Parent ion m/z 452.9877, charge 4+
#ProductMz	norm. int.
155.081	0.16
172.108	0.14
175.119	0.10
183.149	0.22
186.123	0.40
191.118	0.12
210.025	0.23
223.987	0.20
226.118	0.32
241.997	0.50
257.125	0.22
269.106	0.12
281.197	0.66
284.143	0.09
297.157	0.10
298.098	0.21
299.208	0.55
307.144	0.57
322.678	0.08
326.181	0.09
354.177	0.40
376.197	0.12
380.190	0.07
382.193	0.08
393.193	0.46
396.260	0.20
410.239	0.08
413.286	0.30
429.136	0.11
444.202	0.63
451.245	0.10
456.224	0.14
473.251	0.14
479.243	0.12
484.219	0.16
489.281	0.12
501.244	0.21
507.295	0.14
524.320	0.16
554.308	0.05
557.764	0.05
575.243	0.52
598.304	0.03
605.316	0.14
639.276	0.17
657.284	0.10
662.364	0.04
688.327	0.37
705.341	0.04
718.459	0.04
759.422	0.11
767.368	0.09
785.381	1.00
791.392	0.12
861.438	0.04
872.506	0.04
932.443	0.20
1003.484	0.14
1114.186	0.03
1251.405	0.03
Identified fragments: y2 +C(cam)K 307.144 | y3 +H 444.202 | y4 +M 575.243 | y5 +L 688.327 | y6 +P 785.381 | y6++ 393.193 | y7 +F 932.443 | y8 +A 1003.484 | b2 +GK 186.123 | b3 +L 299.208 | b4 +P 396.260 | b5 +Q 524.320 | y9-NH3++ 557.764 | b3-H2O 281.197 | b5-NH3 507.295 | PG internal 155.081 | PQ internal 226.118 | GQA internal 257.125 | MH internal 269.106 | HC(cam) internal 298.098 | PGQA internal 354.177 | PQPG internal 380.190 | LMH internal 382.193 | MHC(cam) internal 429.136 | PLMH internal 479.243 | PGQAF internal 501.244 | PLMHC(cam) internal 639.276
Candidates, best first: {"GKLPQPGQAFPLMHC(cam)K": "almost certain, 99%"}
Mods: carbamidomethylation on C15
Formula: C81H129N23O20S2
Calculated monoisotopic mass: 1807.9226 Da
Error: -0.5 ppm
Bond coverage: 11 of 15
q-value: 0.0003
Source protein: Integrin beta (LOC106583976, A0ABM3DH16)
Organism: Salmo salar

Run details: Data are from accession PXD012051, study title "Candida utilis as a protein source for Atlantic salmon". In terms of species, the sample is from Salmo salar. Sample conditions: material: blood plasma. The protease here was trypsin. Which instrument? Q Exactive.